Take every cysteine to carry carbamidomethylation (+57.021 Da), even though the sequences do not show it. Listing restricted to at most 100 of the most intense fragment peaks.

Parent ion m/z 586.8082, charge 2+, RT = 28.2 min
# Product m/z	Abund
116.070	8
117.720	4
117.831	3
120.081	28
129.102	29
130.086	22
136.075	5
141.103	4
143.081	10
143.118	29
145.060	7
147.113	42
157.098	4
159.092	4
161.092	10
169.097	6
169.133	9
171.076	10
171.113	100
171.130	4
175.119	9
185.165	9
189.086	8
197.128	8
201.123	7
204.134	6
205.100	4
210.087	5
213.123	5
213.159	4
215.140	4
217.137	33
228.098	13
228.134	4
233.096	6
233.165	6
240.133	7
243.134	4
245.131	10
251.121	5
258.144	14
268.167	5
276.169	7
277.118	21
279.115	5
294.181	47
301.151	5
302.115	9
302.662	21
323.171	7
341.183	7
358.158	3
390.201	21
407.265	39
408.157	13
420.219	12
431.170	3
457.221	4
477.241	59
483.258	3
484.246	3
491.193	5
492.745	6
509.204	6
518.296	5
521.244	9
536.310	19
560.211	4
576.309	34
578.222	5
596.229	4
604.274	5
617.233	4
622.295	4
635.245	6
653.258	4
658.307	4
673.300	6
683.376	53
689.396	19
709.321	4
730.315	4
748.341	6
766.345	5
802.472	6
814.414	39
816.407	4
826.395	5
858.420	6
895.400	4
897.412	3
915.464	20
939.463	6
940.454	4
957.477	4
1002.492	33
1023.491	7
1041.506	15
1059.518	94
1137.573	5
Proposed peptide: IGSTMFELFK
Chance of being right: 99%
Alternatives: none in contention
Modifications: none | Calculated monoisotopic mass: 1171.5947 Da | Share of listed intensity explained: 62% | Cleavages seen: 9 of 9 | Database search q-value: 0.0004 | Source protein: Succinate--CoA ligase [ADP-forming] subunit alpha, mitochondrial (LOC100843332, I1GT20) | Protein positions: 312-321
Interpreted peaks: 147.113 = y1; 294.181 = y2; 407.265 = y3; 536.310 = y4; 683.376 = y5; 814.414 = y6; 915.464 = y7; 1002.492 = y8; 1059.518 = y9; 171.113 = b2; 258.144 = b3; 766.345 = b7; 129.102 = y1-H2O; 130.086 = y1-NH3; 276.169 = y2-H2O; 518.296 = y4-H2O; 492.745 = y8-H2O^2+; 1041.506 = y9-H2O; 240.133 = b3-H2O; 341.183 = b4-H2O; 143.118 = a2; 145.060 = internal-GS; 161.092 = internal-ST-CO; 171.076 = internal-ST-H2O; 189.086 = internal-ST; 205.100 = internal-TM-CO; 215.140 = internal-EL-CO; 233.096 = internal-TM; 243.134 = internal-EL; 251.121 = internal-MF-CO; 277.118 = internal-FE; 279.115 = internal-MF; 390.201 = internal-FEL; 408.157 = internal-MFE; 509.204 = internal-TMFE; 521.244 = internal-MFEL; 120.081 = immonium F

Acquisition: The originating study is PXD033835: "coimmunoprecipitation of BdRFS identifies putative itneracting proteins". Biological source: Brachypodium distachyon. Recorded for this sample: material: leaf; health: healthy; extract: co-immunoprecipitation eluate, in-gel trypsin digest. Digested with trypsin. Mass spectrometer Q Exactive HF, fragmentation HCD.